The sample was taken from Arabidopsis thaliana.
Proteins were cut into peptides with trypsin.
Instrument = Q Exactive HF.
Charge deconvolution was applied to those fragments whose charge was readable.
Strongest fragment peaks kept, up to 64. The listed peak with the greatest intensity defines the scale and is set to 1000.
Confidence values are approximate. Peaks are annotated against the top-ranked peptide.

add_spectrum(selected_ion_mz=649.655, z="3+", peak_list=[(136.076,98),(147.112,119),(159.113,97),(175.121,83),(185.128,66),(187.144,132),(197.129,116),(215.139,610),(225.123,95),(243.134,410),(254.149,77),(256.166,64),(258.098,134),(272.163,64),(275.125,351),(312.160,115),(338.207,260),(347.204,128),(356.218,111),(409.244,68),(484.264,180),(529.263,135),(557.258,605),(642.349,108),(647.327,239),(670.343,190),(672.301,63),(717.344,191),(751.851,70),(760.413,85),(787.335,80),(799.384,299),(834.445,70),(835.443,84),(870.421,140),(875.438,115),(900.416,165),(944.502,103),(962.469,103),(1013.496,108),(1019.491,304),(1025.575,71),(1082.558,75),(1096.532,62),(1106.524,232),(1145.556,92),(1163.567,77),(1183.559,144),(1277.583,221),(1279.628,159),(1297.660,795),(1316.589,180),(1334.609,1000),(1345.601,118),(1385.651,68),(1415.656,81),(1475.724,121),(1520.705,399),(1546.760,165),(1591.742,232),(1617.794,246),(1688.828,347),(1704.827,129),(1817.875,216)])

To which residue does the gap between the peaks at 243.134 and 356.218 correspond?
The gap equals 113.084 and corresponds to leucine or isoleucine (L/I), which has a residue mass of 113.084.

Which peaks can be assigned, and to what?
136.076: imm. Y, 175.121: y1, 185.128: internal LA, 215.139: a2, 225.123: b2-H2O, 243.134: b2, 254.149: internal LAS-H2O, 272.163: internal LAS, 338.207: b3-H2O, 347.204: y3, 356.218: b3, 409.244: b4-H2O, 484.264: y4, 647.327: y5, 717.344: y14^2, 751.851: y15-H2O^2, 760.413: y6, 875.438: y7, 962.469: y8, 1019.491: y9, 1106.524: y10, 1277.583: y12, 1316.589: y13-H2O, 1334.609: y13, 1415.656: y14-H2O, 1520.705: y15, 1591.742: y16, 1704.827: y17

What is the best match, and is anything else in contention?
- EILASVGGNSGSDIYHTAR: 99%

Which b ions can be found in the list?
b2 and b3.

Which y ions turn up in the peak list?
y1, y3, y4, y5, y6, y7, y8, y9, y10, y12, y13, y14, y15, y16 and y17.

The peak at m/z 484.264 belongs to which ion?
m/z 484.264, ion y4, the last 4 residues (HTAR), charge 1+.

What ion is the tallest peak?
That peak, m/z 1334.609, is y13: the last 13 residues (GGNSGSDIYHTAR), charge 1+.